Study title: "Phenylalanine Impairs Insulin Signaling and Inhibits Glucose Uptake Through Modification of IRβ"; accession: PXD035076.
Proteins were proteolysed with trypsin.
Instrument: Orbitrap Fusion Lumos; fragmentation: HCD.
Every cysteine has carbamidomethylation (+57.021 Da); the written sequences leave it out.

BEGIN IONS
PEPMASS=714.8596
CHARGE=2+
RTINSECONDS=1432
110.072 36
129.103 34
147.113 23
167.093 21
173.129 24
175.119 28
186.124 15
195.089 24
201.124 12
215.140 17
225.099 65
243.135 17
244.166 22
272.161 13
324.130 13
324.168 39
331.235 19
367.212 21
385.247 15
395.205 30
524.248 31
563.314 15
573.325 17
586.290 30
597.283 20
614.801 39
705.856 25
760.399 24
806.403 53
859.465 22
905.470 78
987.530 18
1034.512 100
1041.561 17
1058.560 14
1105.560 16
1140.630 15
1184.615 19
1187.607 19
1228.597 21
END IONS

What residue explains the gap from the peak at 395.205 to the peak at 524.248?
Spacing 129.043 -> glutamate (E), residue mass 129.043.

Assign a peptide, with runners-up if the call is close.
SLGHEVNELTSSR - 99%

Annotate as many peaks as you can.
110.07	H immonium
167.09	internal GH-CO
173.13	a2
175.12	y1
195.09	internal GH
201.12	b2
215.14	internal LT
243.14	internal EL
324.13	internal GHE
367.21	a4
395.21	b4
524.25	b5
563.31	y5
586.29	y10++
614.80	y11++
705.86	p-H2O++
806.40	y7
905.47	y8
1034.51	y9
1228.60	y11

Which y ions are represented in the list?
y1, y5, y7, y8, y9, y10 and y11.